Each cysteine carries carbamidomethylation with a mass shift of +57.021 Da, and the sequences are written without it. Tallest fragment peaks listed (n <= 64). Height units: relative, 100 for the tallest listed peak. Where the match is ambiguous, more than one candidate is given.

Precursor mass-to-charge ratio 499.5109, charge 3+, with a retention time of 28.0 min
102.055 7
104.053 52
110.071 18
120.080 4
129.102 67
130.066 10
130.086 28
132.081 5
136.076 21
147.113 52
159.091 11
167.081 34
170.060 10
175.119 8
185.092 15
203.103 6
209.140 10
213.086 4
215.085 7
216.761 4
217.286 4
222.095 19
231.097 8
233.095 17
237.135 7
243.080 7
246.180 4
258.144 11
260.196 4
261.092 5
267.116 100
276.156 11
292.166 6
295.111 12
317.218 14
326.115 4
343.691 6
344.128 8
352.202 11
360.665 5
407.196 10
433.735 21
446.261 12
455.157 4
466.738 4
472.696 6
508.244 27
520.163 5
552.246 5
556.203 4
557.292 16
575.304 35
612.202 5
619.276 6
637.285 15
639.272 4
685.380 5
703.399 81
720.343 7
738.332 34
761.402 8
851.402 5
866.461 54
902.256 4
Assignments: 129.102 [y1-H2O+]; 147.113 [y1+]; 130.086 [y1-NH3+]; 110.071 [immonium H]; 159.091 [immonium W]; 520.163 [y7++]; 612.202 [y9++]; 902.256 [y6+]
Best candidate: WSPSHCDCCCK - 90%
PTMs: only the fixed ones
Elemental formula: C58H85N19O20S4
Calculated mass: 1495.5101 Da
Backbone bonds with an ion: 4 of 10
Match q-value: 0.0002
Protein's organism: Homo sapiens
Measured neutral mass: 1495.511 Da
Likely co-fragmented peptide: EMTETMEK, charge 2, m/z 499.71; its peaks: 261.092 [b2+]; 276.156 [y2+]; 407.196 [y3+]; 508.244 [y4+]; 637.285 [y5+]; 738.332 [y6+]

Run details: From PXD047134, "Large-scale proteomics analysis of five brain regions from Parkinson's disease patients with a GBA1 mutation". Sample: Homo sapiens. Enzyme: trypsin. Peptides were fragmented with HCD and the spectra were recorded on Q Exactive HF.